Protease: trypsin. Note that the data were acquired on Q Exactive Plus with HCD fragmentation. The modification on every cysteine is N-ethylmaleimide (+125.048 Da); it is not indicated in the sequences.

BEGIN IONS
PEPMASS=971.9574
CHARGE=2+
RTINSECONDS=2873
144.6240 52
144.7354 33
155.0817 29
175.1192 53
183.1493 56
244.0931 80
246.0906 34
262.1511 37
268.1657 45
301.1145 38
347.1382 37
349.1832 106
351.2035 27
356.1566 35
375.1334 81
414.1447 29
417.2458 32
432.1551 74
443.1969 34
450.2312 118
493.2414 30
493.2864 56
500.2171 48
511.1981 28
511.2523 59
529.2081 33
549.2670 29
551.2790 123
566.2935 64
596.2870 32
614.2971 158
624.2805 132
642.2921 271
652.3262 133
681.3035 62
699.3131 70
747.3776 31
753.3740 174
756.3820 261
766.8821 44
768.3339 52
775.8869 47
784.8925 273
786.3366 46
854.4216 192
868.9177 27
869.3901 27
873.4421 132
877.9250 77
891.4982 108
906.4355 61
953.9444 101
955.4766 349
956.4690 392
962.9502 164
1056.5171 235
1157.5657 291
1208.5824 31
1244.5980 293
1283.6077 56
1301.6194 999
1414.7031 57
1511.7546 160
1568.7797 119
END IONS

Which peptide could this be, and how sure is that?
{"MGGEGPIGSTTTTTTTTSSR": "secure, 99%"}

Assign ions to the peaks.
155.08 internal GP | 175.12 y1 | 244.09 internal GGE | 246.09 b3 | 262.15 y2 | 268.17 internal GPI | 301.11 internal GGEG | 347.14 a4 | 349.18 y3 | 375.13 b4 | 414.14 b5-H2O | 432.16 b5 | 450.23 y4 | 511.20 b6-H2O | 529.21 b6 | 551.28 y5 | 614.30 a7 | 624.28 b7-H2O | 642.29 b7 | 652.33 y6 | 681.30 b8-H2O | 699.31 b8 | 747.38 y15-H2O++ | 753.37 y7 | 756.38 y15++ | 768.33 b9-H2O | 775.89 y16-H2O++ | 784.89 y16++ | 854.42 y8 | 868.92 y18-H2O++ | 869.39 b10-H2O | 877.93 y18++ | 906.44 y19++ | 955.48 y9 | 962.95 precursor-H2O++ | 1056.52 y10 | 1157.57 y11 | 1244.60 y12 | 1283.61 y13-H2O | 1301.62 y13 | 1414.70 y14 | 1511.75 y15 | 1568.78 y16

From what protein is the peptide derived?
DREAM (Strica, Q7KHK9), residues 95 to 114.